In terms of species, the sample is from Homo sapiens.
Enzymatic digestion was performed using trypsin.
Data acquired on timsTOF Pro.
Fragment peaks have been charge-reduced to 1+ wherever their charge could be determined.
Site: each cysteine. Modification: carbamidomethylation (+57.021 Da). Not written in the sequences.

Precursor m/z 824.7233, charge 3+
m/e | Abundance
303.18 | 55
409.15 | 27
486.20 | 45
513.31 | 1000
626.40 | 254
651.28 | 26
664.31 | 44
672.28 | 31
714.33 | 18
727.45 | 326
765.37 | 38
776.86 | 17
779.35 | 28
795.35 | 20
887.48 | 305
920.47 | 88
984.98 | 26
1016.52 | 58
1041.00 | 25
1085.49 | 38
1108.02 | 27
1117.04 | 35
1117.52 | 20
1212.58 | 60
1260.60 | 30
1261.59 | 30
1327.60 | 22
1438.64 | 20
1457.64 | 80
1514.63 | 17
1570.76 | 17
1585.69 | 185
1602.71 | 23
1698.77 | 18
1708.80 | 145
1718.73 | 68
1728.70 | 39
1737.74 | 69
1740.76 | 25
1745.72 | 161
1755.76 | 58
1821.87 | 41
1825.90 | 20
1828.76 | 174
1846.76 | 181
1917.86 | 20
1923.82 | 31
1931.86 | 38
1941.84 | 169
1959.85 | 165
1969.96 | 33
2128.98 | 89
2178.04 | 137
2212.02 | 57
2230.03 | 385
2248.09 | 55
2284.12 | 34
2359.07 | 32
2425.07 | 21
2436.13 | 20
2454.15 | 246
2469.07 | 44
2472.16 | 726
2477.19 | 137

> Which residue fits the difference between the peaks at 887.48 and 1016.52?
For a gap of 129.04, the match is glutamate (E), with residue mass 129.04.

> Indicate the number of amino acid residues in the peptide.
20 residues in total.

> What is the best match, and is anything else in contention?
LETCFLRYEDEECTLPIAGR, 99%

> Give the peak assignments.
| m/z | ion |
|---|---|
| 303.18 | y3 |
| 409.15 | internal TCF |
| 486.20 | b4-H2O |
| 513.31 | y5 |
| 626.40 | y6 |
| 651.28 | b5 |
| 664.31 | b10 2+ |
| 727.45 | y7 |
| 776.86 | y13 2+ |
| 887.48 | y8 |
| 920.47 | b7 |
| 984.98 | y16 2+ |
| 1016.52 | y9 |
| 1085.49 | b17 2+ |
| 1212.58 | b9 |
| 1260.60 | y11 |
| 1327.60 | b10 |
| 1438.64 | b11-H2O |
| 1585.69 | b12 |
| 1708.80 | y14 |
| 1728.70 | b13-NH3 |
| 1745.72 | b13 |
| 1821.87 | y15 |
| 1828.76 | b14-H2O |
| 1846.76 | b14 |
| 1931.86 | a15 |
| 1941.84 | b15-H2O |
| 1959.85 | b15 |
| 2128.98 | y17 |
| 2212.02 | y18-H2O |
| 2230.03 | y18 |
| 2359.07 | y19 |
| 2472.16 | precursor |

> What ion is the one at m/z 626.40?
m/z 626.40 is assigned as y6, that is, the last 6 residues (LPIAGR), charge 1+.

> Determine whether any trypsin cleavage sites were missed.
1 in total, after R7.